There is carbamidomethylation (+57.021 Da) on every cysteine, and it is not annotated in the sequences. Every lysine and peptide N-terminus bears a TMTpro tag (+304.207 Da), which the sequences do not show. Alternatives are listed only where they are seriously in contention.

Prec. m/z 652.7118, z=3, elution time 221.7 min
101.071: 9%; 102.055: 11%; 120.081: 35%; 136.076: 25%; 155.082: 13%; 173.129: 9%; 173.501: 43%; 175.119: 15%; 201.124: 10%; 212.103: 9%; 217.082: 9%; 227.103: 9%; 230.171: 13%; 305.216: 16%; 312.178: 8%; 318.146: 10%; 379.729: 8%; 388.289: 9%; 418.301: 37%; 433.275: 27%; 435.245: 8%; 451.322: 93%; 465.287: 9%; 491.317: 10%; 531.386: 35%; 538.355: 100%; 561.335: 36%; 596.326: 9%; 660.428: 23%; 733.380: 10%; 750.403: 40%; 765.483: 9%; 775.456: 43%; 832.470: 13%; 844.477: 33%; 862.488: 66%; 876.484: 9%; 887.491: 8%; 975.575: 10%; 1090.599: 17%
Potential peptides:
#1 ILEDSLDTNLSK, almost certain, 99%
Formula: C73[13C]14H148N16[15N]4O29; Mass error: +3.2 ppm; Bond coverage: 10 of 11; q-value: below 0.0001; From protein: Pentatricopeptide repeat-containing protein 2, mitochondrial (Ptcd2, Q8R3K3); Position in protein: 285-296; Protein's organism: Mus musculus; Measured neutral mass: 1955.114 Da; Order not shown by the fragments: N9-L10
Peaks accounted for:
101.071: 9% [?]; 102.055: 11% [Imm-E]; 120.081: 35% [?]; 136.076: 25% [?]; 155.082: 13% [?]; 173.129: 9% [int SL-CO]; 173.501: 43% [?]; 175.119: 15% [?]; 201.124: 10% [int SL]; 212.103: 9% [?]; 217.082: 9% [int DT]; 227.103: 9% [?]; 230.171: 13% [?]; 305.216: 16% [intact tag]; 312.178: 8% [?]; 318.146: 10% [?]; 379.729: 8% [?]; 388.289: 9% [?]; 418.301: 37% [b1]; 433.275: 27% [?]; 435.245: 8% [?]; 451.322: 93% [y1]; 465.287: 9% [?]; 491.317: 10% [?]; 531.386: 35% [b2]; 538.355: 100% [y2]; 561.335: 36% [?]; 596.326: 9% [?]; 660.428: 23% [b3]; 733.380: 10% [?]; 750.403: 40% [?]; 765.483: 9% [y4]; 775.456: 43% [b4]; 832.470: 13% [?]; 844.477: 33% [b5-H2O]; 862.488: 66% [b5]; 876.484: 9% [?]; 887.491: 8% [?]; 975.575: 10% [b6]; 1090.599: 17% [b7]

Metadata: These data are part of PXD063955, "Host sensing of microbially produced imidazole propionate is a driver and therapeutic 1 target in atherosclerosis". The sample was taken from Mus musculus. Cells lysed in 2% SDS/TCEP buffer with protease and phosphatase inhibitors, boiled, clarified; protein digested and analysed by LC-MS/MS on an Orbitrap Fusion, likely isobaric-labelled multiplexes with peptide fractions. Proteins were digested with trypsin. Data were collected with HCD fragmentation on Orbitrap Fusion.